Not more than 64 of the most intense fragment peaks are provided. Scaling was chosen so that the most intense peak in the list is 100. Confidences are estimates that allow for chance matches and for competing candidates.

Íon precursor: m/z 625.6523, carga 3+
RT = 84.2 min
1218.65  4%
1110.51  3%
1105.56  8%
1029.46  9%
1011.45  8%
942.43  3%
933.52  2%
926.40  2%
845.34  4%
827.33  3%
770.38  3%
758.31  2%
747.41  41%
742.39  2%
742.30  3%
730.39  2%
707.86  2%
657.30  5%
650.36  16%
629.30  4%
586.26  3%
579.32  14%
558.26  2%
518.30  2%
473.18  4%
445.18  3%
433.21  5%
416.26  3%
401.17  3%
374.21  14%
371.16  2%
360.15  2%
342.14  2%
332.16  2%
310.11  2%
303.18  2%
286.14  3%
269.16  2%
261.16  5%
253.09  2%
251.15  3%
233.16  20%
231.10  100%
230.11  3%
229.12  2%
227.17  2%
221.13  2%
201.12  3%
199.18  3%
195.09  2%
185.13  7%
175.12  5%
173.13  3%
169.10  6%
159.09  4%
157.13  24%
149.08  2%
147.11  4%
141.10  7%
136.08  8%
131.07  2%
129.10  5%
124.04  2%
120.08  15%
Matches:
#1 AIYDGHLGDSVPAYLQR [confident]
PTMs: none; Elemental formula: C84H127N23O26; Theoretical neutral mass: 1873.9323 Da; Bond coverage: 11 of 16; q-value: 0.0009; Cleavage: one end was not made by the enzyme; Residues whose order the peaks leave open: A1-I2, Y3-H6, G8-D9
Labelled peaks: {"747.41": "y6", "157.13": "a2", "650.36": "y5", "374.21": "y6(2+)", "579.32": "y4", "1029.46": "b10", "1105.56": "y10", "136.08": "imm(Y)", "1011.45": "b10-18", "185.13": "b2", "141.10": "int(PA-28)", "169.10": "int(PA)", "657.30": "b6", "175.12": "y1", "1218.65": "y11", "473.18": "int(YDGH)", "629.30": "a6", "286.14": "int(LGD)", "770.38": "b7", "416.26": "y3", "942.43": "b9", "1110.51": "b11-18", "251.15": "int(HL)", "310.11": "int(DGH)", "742.39": "a7", "730.39": "y6-17", "195.09": "int(GH)", "332.16": "int(PAY)", "933.52": "y8", "303.18": "y2"}

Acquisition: The sample was taken from Marchantia polymorpha. Proteolytic enzyme: trypsin. Instrument: Orbitrap Exploris 480; fragmentation: HCD.